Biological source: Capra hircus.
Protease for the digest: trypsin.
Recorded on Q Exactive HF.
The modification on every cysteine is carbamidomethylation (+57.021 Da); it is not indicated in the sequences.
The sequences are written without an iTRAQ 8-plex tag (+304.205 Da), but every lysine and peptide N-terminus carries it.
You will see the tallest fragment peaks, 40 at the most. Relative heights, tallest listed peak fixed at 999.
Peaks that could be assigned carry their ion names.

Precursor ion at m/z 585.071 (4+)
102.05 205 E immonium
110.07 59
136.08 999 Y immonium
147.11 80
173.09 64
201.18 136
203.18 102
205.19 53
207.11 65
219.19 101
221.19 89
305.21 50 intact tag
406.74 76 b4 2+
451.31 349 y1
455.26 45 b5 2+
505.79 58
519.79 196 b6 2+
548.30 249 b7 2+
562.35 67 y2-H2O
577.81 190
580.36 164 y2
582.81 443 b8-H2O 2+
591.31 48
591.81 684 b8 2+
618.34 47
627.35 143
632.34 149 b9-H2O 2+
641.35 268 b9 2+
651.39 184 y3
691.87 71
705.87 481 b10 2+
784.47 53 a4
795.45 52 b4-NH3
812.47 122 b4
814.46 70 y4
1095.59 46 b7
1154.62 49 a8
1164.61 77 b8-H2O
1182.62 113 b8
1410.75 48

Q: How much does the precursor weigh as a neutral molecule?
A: By the relation M = (m/z − 1.00728) × 4, M is 2336.255 Da.

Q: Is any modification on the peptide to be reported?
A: No modifications to list.

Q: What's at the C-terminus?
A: Lysine (K)

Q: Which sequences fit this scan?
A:
1. RFGFPEGSVELYAEK (99%)

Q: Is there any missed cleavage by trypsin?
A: 1 left uncut: after R1.

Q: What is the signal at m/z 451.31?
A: The peak at m/z 451.31 belongs to y1, i.e. the last residue (K), charge 1+.

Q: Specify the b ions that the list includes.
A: b4, b5, b6, b7, b8, b9 and b10.

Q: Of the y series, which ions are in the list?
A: y1, y2, y3 and y4.